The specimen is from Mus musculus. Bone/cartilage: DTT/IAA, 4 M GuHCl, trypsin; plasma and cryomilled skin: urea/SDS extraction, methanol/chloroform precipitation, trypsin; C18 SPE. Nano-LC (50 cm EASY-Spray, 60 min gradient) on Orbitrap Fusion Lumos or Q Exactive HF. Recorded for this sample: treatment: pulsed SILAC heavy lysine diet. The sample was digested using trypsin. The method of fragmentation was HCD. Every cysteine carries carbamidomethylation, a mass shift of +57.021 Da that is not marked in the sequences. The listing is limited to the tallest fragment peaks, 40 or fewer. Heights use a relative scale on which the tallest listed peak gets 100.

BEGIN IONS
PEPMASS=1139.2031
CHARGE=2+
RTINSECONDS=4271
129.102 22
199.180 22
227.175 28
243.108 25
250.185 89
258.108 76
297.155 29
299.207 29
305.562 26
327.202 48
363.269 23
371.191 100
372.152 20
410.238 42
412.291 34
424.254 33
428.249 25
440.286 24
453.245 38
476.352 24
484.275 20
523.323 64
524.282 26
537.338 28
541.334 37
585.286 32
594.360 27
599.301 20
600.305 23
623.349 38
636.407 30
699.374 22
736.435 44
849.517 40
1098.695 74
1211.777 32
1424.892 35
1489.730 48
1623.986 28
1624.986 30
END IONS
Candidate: LLGGVTIAQGGVLPNIQAVLLPK[Label:13C(6)] (prob. 90%)
Molecular formula: C99[13C]6H183N27O28
Precursor error: -0.5 ppm
Intensity explained: 54%
Bond coverage: 10 of 22
Observed mass: 2276.392 Da
Interpreted peaks: a2+ (199.18), b2+ (227.18), QGG internal (243.11), y2+ (250.19), LGGV internal (327.20), y3+ (363.27), a5+ (412.29), VLPN internal (424.25), b5+ (440.29), PNIQ internal (453.25), y4+ (476.35), b6-H2O+ (523.32), PNIQA internal (524.28), b6+ (541.33), PNIQAV internal (623.35), b7-H2O+ (636.41), y10+ (1098.70), y11+ (1211.78), y14+ (1424.89), y16+ (1623.99), y16+ iso1 (1624.99)